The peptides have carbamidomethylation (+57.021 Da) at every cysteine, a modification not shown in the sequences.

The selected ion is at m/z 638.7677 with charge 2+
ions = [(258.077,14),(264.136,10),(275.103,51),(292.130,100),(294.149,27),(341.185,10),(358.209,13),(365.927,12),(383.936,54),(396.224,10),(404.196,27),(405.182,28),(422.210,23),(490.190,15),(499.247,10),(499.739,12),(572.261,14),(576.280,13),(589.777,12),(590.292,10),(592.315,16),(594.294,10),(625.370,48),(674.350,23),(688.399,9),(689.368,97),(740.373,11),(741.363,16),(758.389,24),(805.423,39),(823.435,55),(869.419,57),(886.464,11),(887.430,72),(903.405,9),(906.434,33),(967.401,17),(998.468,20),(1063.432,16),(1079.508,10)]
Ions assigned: 294.149 = y2 +M(+15.99)K, 422.210 = y3 +Q, 592.315 = y5 +GI, 689.368 = y6 +P, 292.130 = b2 +YQ, 358.209 = y3-CH4SO, 404.196 = y3-H2O, 405.182 = y3-NH3, 625.370 = y6-CH4SO, 758.389 = y7-H3PO4, 887.430 = y8-H3PO4, 967.401 = y8-H2O, 275.103 = b2-NH3, 490.190 = b4-H3PO4, 264.136 = a2, 589.777 = parent-H3PO4²⁺, 396.224 = internal PGIQ
Ranked matches: {"YQES(+79.97)PGIQM(+15.99)K": "near certain"}
Bonds covered: 5 of 9
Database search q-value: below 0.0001
Order taken from the database: Y1-Q2, E3-S4, G6-I7, M9-K10

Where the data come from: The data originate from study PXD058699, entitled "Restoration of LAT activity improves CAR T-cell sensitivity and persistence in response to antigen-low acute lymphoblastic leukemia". The sample was obtained from Homo sapiens. enzyme=trypsin. Mass spectrometer used: Q Exactive HF-X. Fragments with a clear isotope pattern were recalculated as singly charged ions.